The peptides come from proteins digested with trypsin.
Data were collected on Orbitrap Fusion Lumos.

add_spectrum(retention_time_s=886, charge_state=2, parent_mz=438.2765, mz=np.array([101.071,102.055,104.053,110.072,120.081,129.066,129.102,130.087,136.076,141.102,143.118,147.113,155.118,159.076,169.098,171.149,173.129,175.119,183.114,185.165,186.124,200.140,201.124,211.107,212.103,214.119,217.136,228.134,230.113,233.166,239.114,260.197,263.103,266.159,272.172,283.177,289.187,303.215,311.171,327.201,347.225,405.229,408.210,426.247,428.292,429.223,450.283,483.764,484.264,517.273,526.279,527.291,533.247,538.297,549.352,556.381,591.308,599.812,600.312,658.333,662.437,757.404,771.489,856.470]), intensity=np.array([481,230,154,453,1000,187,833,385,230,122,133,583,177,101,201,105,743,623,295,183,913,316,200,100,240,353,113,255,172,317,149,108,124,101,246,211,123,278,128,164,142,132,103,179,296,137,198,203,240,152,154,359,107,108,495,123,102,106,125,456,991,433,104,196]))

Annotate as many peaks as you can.
120.081 → imm F
175.119 → y1
186.124 → a2
214.119 → b2
303.215 → y2
327.201 → b3
450.283 → y3
549.352 → y4
662.437 → y5

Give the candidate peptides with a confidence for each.
NVIVFKR (prob. 98%)
Probably co-isolated: GATVQVVMTHAAK (3+), giving b2 129.066, y1 147.113, b3 230.113, y3 289.187, y4 426.247, y5 527.291, y6 658.333, y7 757.404, y8 856.470